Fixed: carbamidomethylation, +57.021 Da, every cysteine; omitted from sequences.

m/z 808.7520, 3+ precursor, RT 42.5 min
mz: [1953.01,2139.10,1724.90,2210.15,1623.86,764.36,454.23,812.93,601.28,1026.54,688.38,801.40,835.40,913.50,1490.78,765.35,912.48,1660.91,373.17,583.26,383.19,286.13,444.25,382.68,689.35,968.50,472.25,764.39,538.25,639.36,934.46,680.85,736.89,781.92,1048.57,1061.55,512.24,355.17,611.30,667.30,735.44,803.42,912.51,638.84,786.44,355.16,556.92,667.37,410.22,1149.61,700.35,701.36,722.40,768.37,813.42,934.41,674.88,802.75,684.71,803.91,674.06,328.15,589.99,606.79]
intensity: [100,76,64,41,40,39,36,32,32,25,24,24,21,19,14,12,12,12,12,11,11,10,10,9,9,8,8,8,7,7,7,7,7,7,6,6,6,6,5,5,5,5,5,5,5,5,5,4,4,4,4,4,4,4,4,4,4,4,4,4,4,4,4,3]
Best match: DVASVEVTPQHLTLVAPEAYER
Probability correct: 0.99
PTMs: none
Calculated monoisotopic mass: 2423.2333 Da
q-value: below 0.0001
From protein: Dihydroorotase (CCNA_00392, A0A0H3C5S1)
Position in protein: 249-270
Neutral mass: 2423.234 Da
Order not shown by the fragments: D1-V2, P9-L12, A19-R22
Interpreted peaks: b3 = 286.13, b4-H2O = 355.16, b4 = 373.17, y6(2+) = 382.68, a5 = 444.25, b5-H2O = 454.23, b5 = 472.25, y4 = 538.25, b6 = 601.28, b12(2+) = 638.84, y5 = 667.30, b13-NH3(2+) = 680.85, b13(2+) = 689.35, b7 = 700.35, b14-H2O(2+) = 736.89, y6 = 764.36, b8 = 801.40, precursor-H2O(3+) = 802.75, y14-H2O(2+) = 803.42, y14-NH3(2+) = 803.91, y7 = 835.40, y16(2+) = 912.48, y8 = 934.46, y17-NH3(2+) = 968.50, y18(2+) = 1026.54, y19-NH3(2+) = 1061.55, b14 = 1490.78, y14 = 1623.86, b16 = 1660.91, y15 = 1724.90, y17 = 1953.01, y19 = 2139.10, y20 = 2210.15

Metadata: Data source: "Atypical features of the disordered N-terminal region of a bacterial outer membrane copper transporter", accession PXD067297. Organism: Caulobacter vibrioides NA1000. Recorded for this sample: strain: NA1000; medium: PYE. Cleaved with trypsin. MS used: timsTOF Pro.